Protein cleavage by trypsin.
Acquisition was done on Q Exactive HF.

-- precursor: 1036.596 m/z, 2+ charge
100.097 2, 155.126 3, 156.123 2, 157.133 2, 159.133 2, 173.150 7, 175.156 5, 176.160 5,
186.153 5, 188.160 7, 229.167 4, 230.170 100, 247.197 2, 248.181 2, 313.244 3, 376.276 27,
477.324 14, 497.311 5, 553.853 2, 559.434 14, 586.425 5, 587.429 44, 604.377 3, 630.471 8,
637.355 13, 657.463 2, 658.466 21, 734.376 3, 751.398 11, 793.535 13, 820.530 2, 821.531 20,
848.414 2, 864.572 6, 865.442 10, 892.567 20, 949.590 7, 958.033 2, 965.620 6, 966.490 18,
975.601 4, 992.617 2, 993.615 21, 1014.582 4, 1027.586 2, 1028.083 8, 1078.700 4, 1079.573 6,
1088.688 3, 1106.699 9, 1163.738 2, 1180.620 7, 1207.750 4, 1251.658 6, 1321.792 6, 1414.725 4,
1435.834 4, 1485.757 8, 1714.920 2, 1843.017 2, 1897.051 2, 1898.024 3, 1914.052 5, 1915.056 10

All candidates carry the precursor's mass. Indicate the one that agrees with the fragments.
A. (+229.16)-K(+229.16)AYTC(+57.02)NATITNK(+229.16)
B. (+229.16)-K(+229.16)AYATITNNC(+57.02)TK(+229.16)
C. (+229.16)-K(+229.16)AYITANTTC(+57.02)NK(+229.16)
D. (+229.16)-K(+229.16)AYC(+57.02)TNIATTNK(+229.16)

Which one? B, (+229.16)-K(+229.16)AYATITNNC(+57.02)TK(+229.16). How many b and y ions match? 7 for A, 22 for B, 12 for C and 7 for D.

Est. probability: 99%
Ion assignments: 230.170 [whole tag] | 376.276 [y1] | 477.324 [y2] | 553.853 [b6^2] | 559.434 [a1] | 587.429 [b1] | 604.377 [b7^2] | 630.471 [a2] | 637.355 [y3] | 658.466 [b2] | 734.376 [y4-NH3] | 751.398 [y4] | 793.535 [a3] | 821.531 [b3] | 848.414 [y5-NH3] | 864.572 [a4] | 865.442 [y5] | 892.567 [b4] | 965.620 [a5] | 966.490 [y6] | 975.601 [b5-H2O] | 993.615 [b5] | 1027.586 [parent-H2O^2] | 1028.083 [parent-NH3^2] | 1078.700 [a6] | 1079.573 [y7] | 1088.688 [b6-H2O] | 1106.699 [b6] | 1180.620 [y8] | 1207.750 [b7] | 1251.658 [y9] | 1321.792 [b8] | 1414.725 [y10] | 1435.834 [b9] | 1485.757 [y11]